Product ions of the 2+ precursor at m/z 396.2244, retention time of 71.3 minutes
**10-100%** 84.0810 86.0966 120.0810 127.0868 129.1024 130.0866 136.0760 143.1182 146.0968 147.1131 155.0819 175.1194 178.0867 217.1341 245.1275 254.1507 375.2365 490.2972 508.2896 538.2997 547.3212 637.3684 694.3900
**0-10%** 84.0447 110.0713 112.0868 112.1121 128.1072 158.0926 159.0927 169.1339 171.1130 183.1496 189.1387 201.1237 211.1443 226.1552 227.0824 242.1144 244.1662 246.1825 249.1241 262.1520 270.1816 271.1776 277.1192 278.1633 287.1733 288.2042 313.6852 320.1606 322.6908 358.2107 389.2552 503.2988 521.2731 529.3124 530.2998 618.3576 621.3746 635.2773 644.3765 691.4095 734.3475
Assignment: (+26.02)-FAGTTIR
Estimated confidence: more likely than not
Observed mass: 790.434 Da
Identified fragments: 86.0966: imm(L/I); 112.0868: imm(R-NH3); 120.0810: imm(F); 146.0968: a1; 158.0926: y1-NH3; 175.1194: y1; 217.1341: a2; 245.1275: b2; 271.1776: y2-NH3; 288.2042: y2; 389.2552: y3; 490.2972: y4; 529.3124: y5-H2O; 530.2998: y5-NH3; 547.3212: y5; 618.3576: y6

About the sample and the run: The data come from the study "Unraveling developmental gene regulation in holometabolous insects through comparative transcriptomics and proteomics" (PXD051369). Sample organism: Bombyx mori. The sample: material: whole animal; time: pupa, day 3 post-pupation; stage: pupa. Enzyme used for proteolysis: trypsin. Spectra from Orbitrap Exploris 480, fragmentation method HCD.